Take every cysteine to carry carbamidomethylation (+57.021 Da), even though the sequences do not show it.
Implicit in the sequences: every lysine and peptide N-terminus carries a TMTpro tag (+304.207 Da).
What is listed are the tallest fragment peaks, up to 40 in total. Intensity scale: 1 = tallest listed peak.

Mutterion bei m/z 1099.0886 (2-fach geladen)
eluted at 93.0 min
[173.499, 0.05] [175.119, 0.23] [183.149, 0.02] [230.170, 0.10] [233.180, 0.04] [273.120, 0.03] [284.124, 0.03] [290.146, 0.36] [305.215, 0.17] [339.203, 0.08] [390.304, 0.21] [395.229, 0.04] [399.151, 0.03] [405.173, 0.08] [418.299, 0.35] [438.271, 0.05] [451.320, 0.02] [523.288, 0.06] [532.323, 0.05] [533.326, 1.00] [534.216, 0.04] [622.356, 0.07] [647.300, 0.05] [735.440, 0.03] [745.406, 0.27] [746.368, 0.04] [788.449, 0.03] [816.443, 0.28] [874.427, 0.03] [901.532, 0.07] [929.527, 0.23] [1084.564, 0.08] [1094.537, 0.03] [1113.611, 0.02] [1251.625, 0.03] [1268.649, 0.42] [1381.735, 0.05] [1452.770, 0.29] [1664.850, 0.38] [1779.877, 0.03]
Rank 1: IDPDAIPSPIQVIEDDR (toss-up); alternatively LDPDAIPSPIQVIEDDR (toss-up)
Leucine and isoleucine cannot be told apart here.
Neutral mass: 2196.163 Da
Peak identities, assuming the first: 533.326 -> b2, 1268.649 -> y11, 1664.850 -> y15, 290.146 -> y2, 418.299 -> b1, 1452.770 -> y13, 816.443 -> b5, 745.406 -> b4, 175.119 -> y1, 929.527 -> b6, 390.304 -> a1, 305.215 -> tag ion, 339.203 -> internal PIQ, 1084.564 -> y9, 405.173 -> y3, 901.532 -> a6, 622.356 -> internal PSPIQV, 523.288 -> internal PSPIQ, 438.271 -> internal PIQV, 1381.735 -> y12, 647.300 -> y5, 395.229 -> internal IPSP, 534.216 -> y4, 746.368 -> y6, 788.449 -> a5, 1779.877 -> y16, 399.151 -> internal DPDA, 273.120 -> y2-NH3, 874.427 -> y7, 284.124 -> internal PDA, 1251.625 -> y11-NH3, 1113.611 -> b8

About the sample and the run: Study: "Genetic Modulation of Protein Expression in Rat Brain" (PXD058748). The sample originates from Rattus norvegicus. Sample conditions: material: whole brain. Cleavage enzyme: trypsin. The measurements used Orbitrap Fusion as the mass spectrometer and HCD for fragmentation.